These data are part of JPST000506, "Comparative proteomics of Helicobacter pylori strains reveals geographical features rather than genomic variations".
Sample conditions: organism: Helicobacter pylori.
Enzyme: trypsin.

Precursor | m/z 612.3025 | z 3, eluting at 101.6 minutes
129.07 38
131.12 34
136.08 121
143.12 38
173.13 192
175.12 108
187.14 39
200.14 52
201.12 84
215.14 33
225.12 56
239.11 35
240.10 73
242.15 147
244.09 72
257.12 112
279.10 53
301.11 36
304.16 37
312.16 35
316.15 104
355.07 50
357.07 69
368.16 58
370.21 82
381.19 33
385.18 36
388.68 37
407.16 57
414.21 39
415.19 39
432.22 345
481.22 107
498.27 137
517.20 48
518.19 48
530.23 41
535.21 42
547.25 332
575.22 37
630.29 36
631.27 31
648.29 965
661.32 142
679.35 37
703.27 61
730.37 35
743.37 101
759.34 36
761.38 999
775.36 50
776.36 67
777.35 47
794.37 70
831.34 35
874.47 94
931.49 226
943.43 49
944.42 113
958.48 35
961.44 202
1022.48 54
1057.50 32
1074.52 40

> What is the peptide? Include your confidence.
1. IQQQYDQGLLTDQER 99%

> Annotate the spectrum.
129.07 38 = n/a
131.12 34 = n/a
136.08 121 = imm(Y)
143.12 38 = n/a
173.13 192 = n/a
175.12 108 = y1
187.14 39 = int(LT-CO)
200.14 52 = n/a
201.12 84 = n/a
215.14 33 = int(LT)
225.12 56 = b2-NH3
239.11 35 = n/a
240.10 73 = n/a
242.15 147 = b2
244.09 72 = int(DQ)
257.12 112 = int(QQ)
279.10 53 = int(YD)
301.11 36 = int(DQG)
304.16 37 = y2
312.16 35 = n/a
316.15 104 = n/a
355.07 50 = n/a
357.07 69 = n/a
368.16 58 = n/a
370.21 82 = b3
381.19 33 = y6^2
385.18 36 = int(QQQ)
388.68 37 = n/a
407.16 57 = int(QYD)
414.21 39 = y3-H2O
415.19 39 = y3-NH3
432.22 345 = y3
481.22 107 = n/a
498.27 137 = b4
517.20 48 = n/a
518.19 48 = n/a
530.23 41 = n/a
535.21 42 = int(QQYD)
547.25 332 = y4
575.22 37 = n/a
630.29 36 = y5-H2O
631.27 31 = y5-NH3
648.29 965 = y5
661.32 142 = n/a
679.35 37 = n/a
703.27 61 = n/a
730.37 35 = n/a
743.37 101 = y6-H2O
759.34 36 = b6-NH3
761.38 999 = y6
775.36 50 = n/a
776.36 67 = b6
777.35 47 = n/a
794.37 70 = n/a
831.34 35 = n/a
874.47 94 = y7
931.49 226 = y8
943.43 49 = b8-H2O
944.42 113 = b8-NH3
958.48 35 = n/a
961.44 202 = b8
1022.48 54 = n/a
1057.50 32 = b9-NH3
1074.52 40 = b9

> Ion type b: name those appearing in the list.
b2, b3, b4, b6, b8 and b9.

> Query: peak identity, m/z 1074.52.
For m/z 1074.52, the assignment is b9: the first 9 residues (IQQQYDQGL), charge 1+.

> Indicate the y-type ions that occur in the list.
y1, y2, y3, y4, y5, y6, y7 and y8.

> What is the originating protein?
Bifunctional DNA-directed RNA polymerase subunit beta-beta' (rpoBC, O25806, Helicobacter pylori), residues 2040 to 2054.